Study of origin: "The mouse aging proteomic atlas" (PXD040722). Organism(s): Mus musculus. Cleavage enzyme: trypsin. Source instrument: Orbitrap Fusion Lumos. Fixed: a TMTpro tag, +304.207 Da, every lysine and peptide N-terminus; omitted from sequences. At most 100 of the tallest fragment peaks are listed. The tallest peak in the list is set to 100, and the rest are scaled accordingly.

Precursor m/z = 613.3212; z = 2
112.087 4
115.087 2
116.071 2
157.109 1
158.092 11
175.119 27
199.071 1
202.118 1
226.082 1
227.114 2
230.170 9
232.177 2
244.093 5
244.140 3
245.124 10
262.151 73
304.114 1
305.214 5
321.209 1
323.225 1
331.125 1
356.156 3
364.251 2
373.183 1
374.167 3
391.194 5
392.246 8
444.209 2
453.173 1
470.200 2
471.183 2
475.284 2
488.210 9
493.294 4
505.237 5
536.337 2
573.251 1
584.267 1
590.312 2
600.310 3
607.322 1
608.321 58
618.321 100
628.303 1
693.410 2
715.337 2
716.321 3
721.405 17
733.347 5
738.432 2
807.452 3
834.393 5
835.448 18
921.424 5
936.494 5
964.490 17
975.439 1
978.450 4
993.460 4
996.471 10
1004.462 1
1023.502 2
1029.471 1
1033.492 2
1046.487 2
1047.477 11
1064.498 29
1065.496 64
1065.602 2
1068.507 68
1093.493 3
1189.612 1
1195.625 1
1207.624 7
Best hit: STDLNESR
Match confidence: very strong
Lower-ranked matches: none in contention
Mods: only the fixed ones | Formula: C43[13C]7H85N13[15N]2O20 | Error: +0.6 ppm | Matched intensity: 62% | Species: Mus musculus | Measured neutral mass: 1224.628 Da | Order not shown by the fragments: none
Fragment matches: 175.119: y1; 262.151: y2; 391.194: y3; 505.237: y4; 618.321: y5; 733.347: y6; 834.393: y7; 392.246: b1; 493.294: b2; 608.321: b3; 721.405: b4; 835.448: b5; 964.490: b6; 157.109: y1-18; 158.092: y1-17; 244.140: y2-18; 245.124: y2-17; 373.183: y3-18; 374.167: y3-17; 488.210: y4-17; 600.310: y5-18; 715.337: y6-18; 716.321: y6-17; 475.284: b2-18; 590.312: b3-18; 364.251: a1; 693.410: a4; 807.452: a5; 936.494: a6; 226.082: internal NE-18; 244.093: internal NE; 331.125: internal NES; 444.209: internal TDLN; 112.087: Imm-R-17; 305.214: tag ion